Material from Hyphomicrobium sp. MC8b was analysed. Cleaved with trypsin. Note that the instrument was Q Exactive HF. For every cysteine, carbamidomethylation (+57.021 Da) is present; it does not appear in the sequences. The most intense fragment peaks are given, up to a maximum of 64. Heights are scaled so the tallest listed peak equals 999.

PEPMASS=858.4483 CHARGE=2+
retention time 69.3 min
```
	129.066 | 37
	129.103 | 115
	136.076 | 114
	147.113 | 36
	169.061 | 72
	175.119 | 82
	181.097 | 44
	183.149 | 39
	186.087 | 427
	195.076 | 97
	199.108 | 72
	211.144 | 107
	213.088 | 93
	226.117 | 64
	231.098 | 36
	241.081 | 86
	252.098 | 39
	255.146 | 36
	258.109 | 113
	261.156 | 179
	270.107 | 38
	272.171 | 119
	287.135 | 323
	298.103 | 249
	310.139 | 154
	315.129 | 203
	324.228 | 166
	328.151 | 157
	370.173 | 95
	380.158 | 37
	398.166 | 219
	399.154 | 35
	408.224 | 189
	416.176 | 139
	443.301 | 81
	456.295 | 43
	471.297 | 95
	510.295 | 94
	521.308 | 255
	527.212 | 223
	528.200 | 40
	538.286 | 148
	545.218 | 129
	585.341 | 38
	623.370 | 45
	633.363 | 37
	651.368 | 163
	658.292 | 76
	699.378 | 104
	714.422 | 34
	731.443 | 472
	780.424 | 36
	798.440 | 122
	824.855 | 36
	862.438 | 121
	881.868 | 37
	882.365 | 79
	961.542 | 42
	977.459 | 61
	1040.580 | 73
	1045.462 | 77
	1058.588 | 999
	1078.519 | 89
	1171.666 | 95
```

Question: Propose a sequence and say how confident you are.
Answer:
1) ETGQEIPTEPILFNK (prob. 99%)

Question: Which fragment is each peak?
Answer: 147.113 -> y1 +K, 261.156 -> y2 +N, 408.224 -> y3 +F, 521.308 -> y4 +L, 731.443 -> y6 +PI, 961.542 -> y8 +TE, 1058.588 -> y9 +P, 1171.666 -> y10 +I, 231.098 -> b2 +ET, 416.176 -> b4 +GQ, 545.218 -> b5 +E, 129.103 -> y1-H2O, 714.422 -> y6-NH3, 1040.580 -> y9-H2O, 213.088 -> b2-H2O, 270.107 -> b3-H2O, 398.166 -> b4-H2O, 399.154 -> b4-NH3, 527.212 -> b5-H2O, 528.200 -> b5-NH3, 181.097 -> internal PT-H2O, 183.149 -> internal IP-CO, 186.087 -> internal GQ, 199.108 -> internal PT, 211.144 -> internal IP, 258.109 -> internal QE, 287.135 -> internal TGQ, 310.139 -> internal PTE-H2O, 315.129 -> internal GQE, 324.228 -> internal PIL, 328.151 -> internal PTE, 471.297 -> internal PILF, 538.286 -> internal PTEPI, 585.341 -> internal PILFN, 651.368 -> internal PTEPIL

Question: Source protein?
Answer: Ureidoglycolate lyase (HYPDE_37693, N0BGE7, Hyphomicrobium denitrificans), residues 86 to 100.